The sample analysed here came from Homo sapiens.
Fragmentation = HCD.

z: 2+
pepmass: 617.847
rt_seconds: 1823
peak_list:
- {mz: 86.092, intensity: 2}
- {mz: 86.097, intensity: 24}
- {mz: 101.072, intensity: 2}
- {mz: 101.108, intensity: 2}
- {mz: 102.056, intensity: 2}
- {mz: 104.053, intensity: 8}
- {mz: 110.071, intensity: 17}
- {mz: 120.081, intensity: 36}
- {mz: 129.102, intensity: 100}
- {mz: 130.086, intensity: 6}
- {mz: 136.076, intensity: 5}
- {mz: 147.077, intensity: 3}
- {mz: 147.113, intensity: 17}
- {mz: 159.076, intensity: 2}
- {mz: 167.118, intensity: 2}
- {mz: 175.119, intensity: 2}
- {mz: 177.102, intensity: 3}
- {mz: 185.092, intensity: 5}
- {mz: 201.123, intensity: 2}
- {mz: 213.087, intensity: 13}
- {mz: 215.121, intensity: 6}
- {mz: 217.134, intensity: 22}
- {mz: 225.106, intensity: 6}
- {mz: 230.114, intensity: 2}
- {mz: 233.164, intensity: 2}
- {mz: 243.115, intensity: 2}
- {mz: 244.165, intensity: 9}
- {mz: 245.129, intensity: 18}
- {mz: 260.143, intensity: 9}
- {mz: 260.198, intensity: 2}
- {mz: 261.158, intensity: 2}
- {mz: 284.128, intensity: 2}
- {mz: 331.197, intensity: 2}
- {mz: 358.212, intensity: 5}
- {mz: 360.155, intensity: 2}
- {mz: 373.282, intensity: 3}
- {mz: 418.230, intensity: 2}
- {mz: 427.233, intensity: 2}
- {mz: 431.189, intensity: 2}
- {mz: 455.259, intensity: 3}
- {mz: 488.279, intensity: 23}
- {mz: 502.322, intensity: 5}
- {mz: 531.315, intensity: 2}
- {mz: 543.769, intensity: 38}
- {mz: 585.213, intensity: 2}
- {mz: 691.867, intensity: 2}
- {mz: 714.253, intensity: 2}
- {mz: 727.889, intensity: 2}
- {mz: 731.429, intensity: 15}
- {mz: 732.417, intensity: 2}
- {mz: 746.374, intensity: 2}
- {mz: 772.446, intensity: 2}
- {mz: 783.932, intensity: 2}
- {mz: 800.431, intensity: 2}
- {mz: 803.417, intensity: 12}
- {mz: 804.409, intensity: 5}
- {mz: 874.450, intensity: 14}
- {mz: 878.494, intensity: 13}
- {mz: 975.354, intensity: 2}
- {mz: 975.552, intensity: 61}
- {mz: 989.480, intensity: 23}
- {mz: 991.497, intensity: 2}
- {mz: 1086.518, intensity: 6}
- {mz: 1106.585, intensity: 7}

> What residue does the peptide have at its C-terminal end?
Lysine, written K.

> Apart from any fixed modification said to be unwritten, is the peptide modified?
None to report.

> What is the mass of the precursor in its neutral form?
The neutral mass is 1233.679 Da, from (m/z − 1.00728) × 2.

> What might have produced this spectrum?
KMPFLSISSPK [very strong]

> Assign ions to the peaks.
129.102 y(1)-H2O, 975.552 y(9), 120.081 immonium F, 86.097 immonium L/I, 488.279 y(9)++, 147.113 y(1), 731.429 y(7), 878.494 y(8), 244.165 y(2), 260.143 b(2), 104.053 immonium M, 1106.585 y(10), 130.086 y(1)-NH3, 358.212 int(PFL), 331.197 y(3), 531.315 y(5), 101.108 a(1), 800.431 b(7)-NH3, 418.230 y(4), 243.115 b(2)-NH3

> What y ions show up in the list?
y1, y2, y3, y4, y5, y7, y8, y9 and y10.